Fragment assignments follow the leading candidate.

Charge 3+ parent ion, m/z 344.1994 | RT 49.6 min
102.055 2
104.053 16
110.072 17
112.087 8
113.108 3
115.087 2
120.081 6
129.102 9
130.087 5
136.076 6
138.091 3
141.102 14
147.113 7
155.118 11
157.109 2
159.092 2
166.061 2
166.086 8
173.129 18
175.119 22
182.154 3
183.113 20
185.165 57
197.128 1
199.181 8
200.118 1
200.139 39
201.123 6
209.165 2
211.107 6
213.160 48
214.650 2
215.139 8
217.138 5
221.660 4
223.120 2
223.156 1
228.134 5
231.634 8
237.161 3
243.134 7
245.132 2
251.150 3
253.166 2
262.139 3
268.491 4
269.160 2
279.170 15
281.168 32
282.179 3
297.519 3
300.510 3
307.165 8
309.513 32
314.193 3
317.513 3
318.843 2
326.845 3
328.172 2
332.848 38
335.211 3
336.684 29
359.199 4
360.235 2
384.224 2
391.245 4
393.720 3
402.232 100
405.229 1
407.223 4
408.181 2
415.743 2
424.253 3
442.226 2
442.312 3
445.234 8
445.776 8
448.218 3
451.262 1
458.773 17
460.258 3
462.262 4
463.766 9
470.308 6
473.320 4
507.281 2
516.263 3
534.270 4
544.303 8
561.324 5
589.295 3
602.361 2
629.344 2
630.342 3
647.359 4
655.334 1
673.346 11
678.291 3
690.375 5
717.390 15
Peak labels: 102.055 (immonium E); 104.053 (immonium M); 112.087 (immonium R-NH3); 157.109 (y1-H2O); 175.119 (y1); 200.139 (a2); 211.107 (b2-NH3); 223.120 (y3-NH3^2+); 228.134 (b2); 231.634 (y3^2+); 268.491 (y6^3+); 281.168 (y4^2+); 314.193 (y2-NH3); 336.684 (y5-H2O^2+); 393.720 (y6-NH3^2+); 402.232 (y6^2+); 445.234 (y3-NH3); 458.773 (y7^2+); 462.262 (y3); 516.263 (EVMR internal); 544.303 (y4-NH3); 561.324 (y4); 673.346 (y5-NH3); 690.375 (y5)
Peptide candidates:
1) NLIEVMRR (secure, 99%)
Molecular formula: C43H79N15O12S
Precursor error: +1.0 ppm
Matched intensity: 40%
Bonds covered: 6 of 7
Precursor neutral mass: 1029.576 Da
Order not shown by the fragments: M6-R7

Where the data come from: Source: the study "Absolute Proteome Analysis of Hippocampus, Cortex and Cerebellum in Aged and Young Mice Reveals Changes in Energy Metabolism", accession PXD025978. Sample source (organism): Mus musculus. Digested with trypsin. Measured on Q Exactive HF (HCD).